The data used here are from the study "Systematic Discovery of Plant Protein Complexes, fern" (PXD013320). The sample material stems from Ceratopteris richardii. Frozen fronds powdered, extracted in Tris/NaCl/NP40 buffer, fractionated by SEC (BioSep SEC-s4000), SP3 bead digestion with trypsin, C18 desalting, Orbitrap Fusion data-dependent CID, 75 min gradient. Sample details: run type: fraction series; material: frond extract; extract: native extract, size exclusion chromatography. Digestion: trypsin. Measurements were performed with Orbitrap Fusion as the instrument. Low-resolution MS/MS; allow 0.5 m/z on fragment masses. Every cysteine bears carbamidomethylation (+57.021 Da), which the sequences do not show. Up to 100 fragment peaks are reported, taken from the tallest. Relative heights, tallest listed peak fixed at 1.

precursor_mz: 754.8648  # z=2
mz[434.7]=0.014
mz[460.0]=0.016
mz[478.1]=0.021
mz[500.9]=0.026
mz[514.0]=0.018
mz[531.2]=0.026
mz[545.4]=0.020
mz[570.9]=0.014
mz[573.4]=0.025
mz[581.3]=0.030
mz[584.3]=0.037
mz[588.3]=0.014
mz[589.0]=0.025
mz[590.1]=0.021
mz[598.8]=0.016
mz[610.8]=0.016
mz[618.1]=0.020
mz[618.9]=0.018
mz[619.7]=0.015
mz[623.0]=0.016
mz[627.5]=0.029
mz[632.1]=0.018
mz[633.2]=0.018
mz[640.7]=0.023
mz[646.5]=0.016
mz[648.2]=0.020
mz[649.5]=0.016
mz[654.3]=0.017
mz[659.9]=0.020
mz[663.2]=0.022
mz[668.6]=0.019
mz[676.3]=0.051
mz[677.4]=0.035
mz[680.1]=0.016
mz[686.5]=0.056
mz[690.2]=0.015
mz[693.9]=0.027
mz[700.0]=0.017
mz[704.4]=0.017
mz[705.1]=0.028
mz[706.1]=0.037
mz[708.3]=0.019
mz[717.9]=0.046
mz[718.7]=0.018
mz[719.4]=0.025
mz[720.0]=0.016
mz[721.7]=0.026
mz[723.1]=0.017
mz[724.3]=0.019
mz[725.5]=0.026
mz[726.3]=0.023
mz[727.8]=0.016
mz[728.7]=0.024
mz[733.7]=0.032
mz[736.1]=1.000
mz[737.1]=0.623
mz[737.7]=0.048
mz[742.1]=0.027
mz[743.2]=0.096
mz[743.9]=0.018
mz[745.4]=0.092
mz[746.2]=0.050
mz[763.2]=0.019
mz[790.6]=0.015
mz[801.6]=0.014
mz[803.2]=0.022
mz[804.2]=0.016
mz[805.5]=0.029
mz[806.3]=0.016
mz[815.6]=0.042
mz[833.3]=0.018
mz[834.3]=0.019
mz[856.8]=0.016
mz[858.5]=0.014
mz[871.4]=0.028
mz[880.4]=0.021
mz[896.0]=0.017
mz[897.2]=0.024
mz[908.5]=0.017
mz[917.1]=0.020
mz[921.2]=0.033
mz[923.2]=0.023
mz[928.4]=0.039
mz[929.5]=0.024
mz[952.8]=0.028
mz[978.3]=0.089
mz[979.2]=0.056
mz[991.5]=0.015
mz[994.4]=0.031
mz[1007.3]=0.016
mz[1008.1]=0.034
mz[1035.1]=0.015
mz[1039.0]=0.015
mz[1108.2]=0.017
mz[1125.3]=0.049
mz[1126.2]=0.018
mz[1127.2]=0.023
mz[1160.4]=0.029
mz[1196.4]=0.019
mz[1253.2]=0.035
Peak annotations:
y4	478.1
y6	706.1
y8	921.2
y9	978.3
y10	1125.3
b5	531.2
b8	803.2
b11	1160.4
precursor-H2O^2+	745.4
y9 M+1	979.2
y10 M+1	1126.2
Proposed peptide: GVVQFGSQDLESDK
Match confidence: 90%
Modified residues: none
Calculated mass: 1507.7155 Da
Matched intensity: 11%
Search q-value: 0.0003
Taxon: Ceratopteris richardii
Measured neutral mass: 1507.715 Da
Order taken from the database: G1-Q4, S7-Q8, D9-L10, S12-K14